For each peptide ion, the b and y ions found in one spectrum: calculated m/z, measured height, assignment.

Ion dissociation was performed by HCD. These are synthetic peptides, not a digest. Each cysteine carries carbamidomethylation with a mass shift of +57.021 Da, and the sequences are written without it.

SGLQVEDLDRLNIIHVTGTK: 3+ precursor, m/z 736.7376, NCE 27
145.061 | 0.030 <b2>
147.113 | 0.020 <y1>
258.145 | 0.270 <b3>
305.182 | 0.020 <y3>
321.682 | 0.030 <y6++>
378.224 | 0.030 <y7++>
386.203 | 0.290 <b4>
406.230 | 0.080 <y4>
434.766 | 0.020 <y8++>
485.272 | 0.150 <b5>
505.298 | 0.050 <y5>
557.280 | 0.040 <b10++>
613.822 | 0.010 <b11++>
614.314 | 0.040 <b6>
626.380 | 0.080 <y11++>
642.357 | 0.150 <y6>
670.844 | 0.080 <b12++>
683.894 | 0.070 <y12++>
727.386 | 0.070 <b13++>
729.341 | 0.020 <b7>
740.436 | 0.130 <y13++>
755.441 | 0.120 <y7>
797.949 | 0.270 <y14++>
852.457 | 0.020 <b15++>
862.471 | 0.920 <y15++>
868.525 | 0.030 <y8>
901.992 | 0.020 <b16++>
912.005 | 1.000 <y16++>
957.452 | 0.010 <b9>
976.034 | 0.450 <y17++>
982.568 | 0.060 <y9>
1032.576 | 0.040 <y18++>
1061.087 | 0.010 <y19++>
1340.680 | 0.010 <b12>

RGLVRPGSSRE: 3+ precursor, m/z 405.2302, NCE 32
148.060 | 0.074 <y1>
291.695 | 0.481 <b5++>
316.654 | 0.222 <y6++>
327.214 | 0.407 <b3>
391.194 | 0.074 <y3>
412.248 | 0.074 <b8++>
426.282 | 0.370 <b4>
444.238 | 0.074 <y8++>
455.764 | 0.185 <b9++>
478.226 | 0.148 <y4>
500.780 | 0.074 <y9++>
529.291 | 0.519 <y10++>
535.247 | 0.370 <y5>
632.300 | 1.000 <y6>

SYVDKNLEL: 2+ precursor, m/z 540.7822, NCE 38
132.102 | 0.590 <y1>
251.103 | 1.000 <b2>
261.145 | 0.040 <y2>
297.150 | 0.040 <b5++>
350.171 | 0.090 <b3>
354.172 | 0.040 <b6++>
374.229 | 0.020 <y3>
465.198 | 0.070 <b4>
593.293 | 0.080 <b5>
616.366 | 0.120 <y5>
707.336 | 0.330 <b6>
731.393 | 0.160 <y6>
820.420 | 0.100 <b7>
830.462 | 0.210 <y7>

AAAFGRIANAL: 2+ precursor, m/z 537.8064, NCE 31
132.102 | 0.320 <y1>
143.081 | 1.000 <b2>
203.139 | 0.380 <y2>
214.119 | 0.630 <b3>
317.182 | 0.100 <y3>
361.187 | 0.070 <b4>
379.719 | 0.050 <b8++>
431.251 | 0.060 <y8++>
436.741 | 0.210 <b9++>
466.769 | 0.050 <y9++>
472.259 | 0.120 <b10++>
501.303 | 0.030 <y5>
574.310 | 0.100 <b6>
657.404 | 0.070 <y6>
687.394 | 0.170 <b7>
714.426 | 0.950 <y7>
758.431 | 0.370 <b8>
861.494 | 0.890 <y8>
872.474 | 0.570 <b9>
932.531 | 0.870 <y9>
943.511 | 0.260 <b10>
1003.568 | 0.070 <y10>

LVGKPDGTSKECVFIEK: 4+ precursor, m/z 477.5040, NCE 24
147.113 | 0.020 <y1>
213.160 | 0.100 <b2>
503.913 | 0.080 <y13+++>
536.308 | 0.020 <y4>
546.612 | 0.020 <y14+++>
565.619 | 1.000 <y15+++>
570.292 | 0.010 <y9++>
598.642 | 0.670 <y16+++>
649.326 | 0.030 <y11++>
706.840 | 0.010 <y12++>
755.366 | 0.430 <y13++>
759.885 | 0.020 <b14++>

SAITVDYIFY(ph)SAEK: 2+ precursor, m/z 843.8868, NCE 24
147.113 | 0.030 <y1>
159.076 | 0.070 <b2>
272.160 | 0.200 <b3>
276.155 | 0.020 <y2>
347.193 | 0.030 <y3>
373.208 | 0.260 <b4>
434.225 | 0.100 <y4>
472.277 | 0.090 <b5>
587.304 | 0.100 <b6>
677.254 | 0.180 <y5>
708.310 | 0.080 <y11++>
750.367 | 0.070 <b7>
764.852 | 0.170 <y12++>
824.323 | 0.520 <y6>
863.451 | 0.020 <b8>
937.407 | 0.440 <y7>
1100.470 | 0.360 <y8>
1215.497 | 1.000 <y9>
1314.565 | 0.390 <y10>
1415.613 | 0.480 <y11>

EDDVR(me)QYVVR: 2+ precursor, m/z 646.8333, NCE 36
175.119 | 0.280 <y1>
274.187 | 0.020 <y2>
360.104 | 0.050 <b3>
373.256 | 0.040 <y3>
417.751 | 0.020 <y6++>
467.285 | 1.000 <y7++>
524.799 | 0.190 <y8++>
536.319 | 0.080 <y4>
582.312 | 0.050 <y9++>
664.378 | 0.180 <y5>
757.348 | 0.020 <b6>
920.411 | 0.060 <b7>
1019.479 | 0.080 <b8>
1118.548 | 0.040 <b9>

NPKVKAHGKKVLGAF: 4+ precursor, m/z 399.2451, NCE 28
166.086 | 0.880 <y1>
212.103 | 0.020 <b2>
237.123 | 0.060 <y2>
340.198 | 0.020 <b3>
388.232 | 0.060 <b7++>
410.258 | 0.010 <y8++>
418.928 | 0.010 <y12+++>
434.279 | 0.050 <b12+++>
453.286 | 0.100 <b13+++>
461.626 | 0.040 <y13+++>
476.965 | 1.000 <b14+++>
478.787 | 0.020 <y9++>
493.977 | 0.820 <y14+++>
514.306 | 0.020 <y10++>
544.838 | 0.010 <b10++>
578.353 | 0.020 <y11++>
594.372 | 0.050 <b11++>
627.888 | 0.090 <y12++>
634.392 | 0.010 <y6>
638.398 | 0.020 <b6>
650.914 | 0.050 <b12++>
691.935 | 0.050 <y13++>

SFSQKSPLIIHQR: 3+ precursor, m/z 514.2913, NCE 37
175.119 | 0.690 <y1>
220.622 | 0.220 <y3++>
235.108 | 0.300 <b2>
277.164 | 0.140 <y4++>
303.178 | 0.280 <y2>
322.140 | 0.050 <b3>
333.706 | 0.040 <y5++>
381.693 | 0.040 <b7++>
438.774 | 0.170 <y7++>
440.236 | 0.850 <y3>
450.198 | 0.040 <b4>
482.290 | 0.070 <y8++>
546.338 | 0.060 <y9++>
553.320 | 1.000 <y4>
578.293 | 0.090 <b5>
653.883 | 0.060 <y11++>
665.325 | 0.210 <b6>
666.405 | 0.500 <y5>
762.378 | 0.030 <b7>
779.489 | 0.160 <y6>
875.462 | 0.180 <b8>
876.541 | 0.540 <y7>
963.573 | 0.330 <y8>
988.546 | 0.040 <b9>
1091.668 | 0.080 <y9>